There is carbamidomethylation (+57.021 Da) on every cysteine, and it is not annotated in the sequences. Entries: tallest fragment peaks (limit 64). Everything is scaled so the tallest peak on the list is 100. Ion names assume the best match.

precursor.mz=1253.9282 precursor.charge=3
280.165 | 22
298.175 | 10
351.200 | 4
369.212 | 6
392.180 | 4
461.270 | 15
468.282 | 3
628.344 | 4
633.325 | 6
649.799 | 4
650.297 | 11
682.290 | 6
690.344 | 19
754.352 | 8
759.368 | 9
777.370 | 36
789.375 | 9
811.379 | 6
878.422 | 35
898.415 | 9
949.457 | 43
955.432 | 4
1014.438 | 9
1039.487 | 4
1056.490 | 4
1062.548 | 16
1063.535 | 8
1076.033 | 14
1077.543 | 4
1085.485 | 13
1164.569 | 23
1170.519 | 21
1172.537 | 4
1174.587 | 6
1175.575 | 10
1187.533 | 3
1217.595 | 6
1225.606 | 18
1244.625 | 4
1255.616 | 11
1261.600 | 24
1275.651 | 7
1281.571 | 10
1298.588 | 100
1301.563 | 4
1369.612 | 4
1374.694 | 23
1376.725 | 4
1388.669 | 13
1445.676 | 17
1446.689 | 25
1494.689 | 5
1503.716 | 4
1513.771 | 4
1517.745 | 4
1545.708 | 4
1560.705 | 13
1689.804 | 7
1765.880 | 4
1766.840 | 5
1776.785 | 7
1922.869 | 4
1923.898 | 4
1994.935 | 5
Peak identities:
461.270 → y(4)+
633.325 → y(6)+
690.344 → y(7)+
777.370 → y(8)+
878.422 → y(9)+
949.457 → y(10)+
1062.548 → y(11)+
1225.606 → y(12)+
1388.669 → y(13)+
1445.676 → y(14)+
1560.705 → y(15)+
1776.785 → y(17)+
1923.898 → y(18)+
1994.935 → y(19)+
1503.716 → y(30)++
754.352 → b(7)+
811.379 → b(8)+
898.415 → b(9)+
955.432 → b(10)+
1056.490 → b(11)+
1170.519 → b(12)+
1298.588 → b(13)+
649.799 → b(13)++
1494.689 → b(15)+
1765.880 → b(18)+
759.368 → y(8)-H2O+
1281.571 → b(13)-NH3+
789.375 → b(16)-H2O++
280.165 → internal PVT-H2O
298.175 → internal PVT
369.212 → internal PVTA
468.282 → internal PVTAV
1446.689 → y(14)+ isotope
Leading candidate: NVANFAHGSGTNQPVTAVAFSEN(deam)GYYLATSGGDSQVK
P(correct): 75%
Alternatives: NVANFAHGSGTNQPVTAVAFSENGYYLATSGGDSQVK picked at isotope +1, probability 15%
The extra dalton could be deamidation or an isotope peak.
From protein: Pre-mRNA-processing factor 19 (A0A5K4F9L9); Position in protein: 408-444; Neutral mass: 3758.763 Da

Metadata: In terms of species, the sample is from Schistosoma mansoni. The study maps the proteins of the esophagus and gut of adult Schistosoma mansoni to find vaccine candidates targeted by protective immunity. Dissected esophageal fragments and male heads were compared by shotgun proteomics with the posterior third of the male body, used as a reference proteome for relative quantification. Experimental condition: material: male posterior third (back end); time: adult, 45 days after mouse infection; sex: male. The proteins had been digested by trypsin.